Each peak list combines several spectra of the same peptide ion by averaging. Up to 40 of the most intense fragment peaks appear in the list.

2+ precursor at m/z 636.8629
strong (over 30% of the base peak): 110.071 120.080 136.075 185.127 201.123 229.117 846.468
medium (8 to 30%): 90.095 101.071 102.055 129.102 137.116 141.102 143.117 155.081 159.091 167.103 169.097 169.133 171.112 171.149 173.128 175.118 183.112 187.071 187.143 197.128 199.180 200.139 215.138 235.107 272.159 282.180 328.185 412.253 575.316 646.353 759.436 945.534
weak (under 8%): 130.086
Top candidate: DLVVSLAYQVR[Label:13C(6)15N(4)]
Reliability: near certain
Runners-up: none in contention
Modified residues: a heavy SILAC label on R11
Formula: C51[13C]6H95N11[15N]4O17
Bond coverage: 8 of 10
Protein: FKBP-type peptidyl-prolyl cis-trans isomerase SlyD (slyD, P0A9K9)
Protein positions: 6-16
Organism: Escherichia coli
Residues the ladder does not order: D1-L2, Q9-V10
Peaks accounted for:
y1 185.127
y3 412.253
y4 575.316
y5 646.353
y6 759.436
y7 846.468
y8 945.534
b2 229.117
b3 328.185
a2 201.123
int(AY) 235.107
int(SLA) 272.159
imm Q 101.071
imm Y 136.075

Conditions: Species: Escherichia coli. Note that fragmentation was by HCD.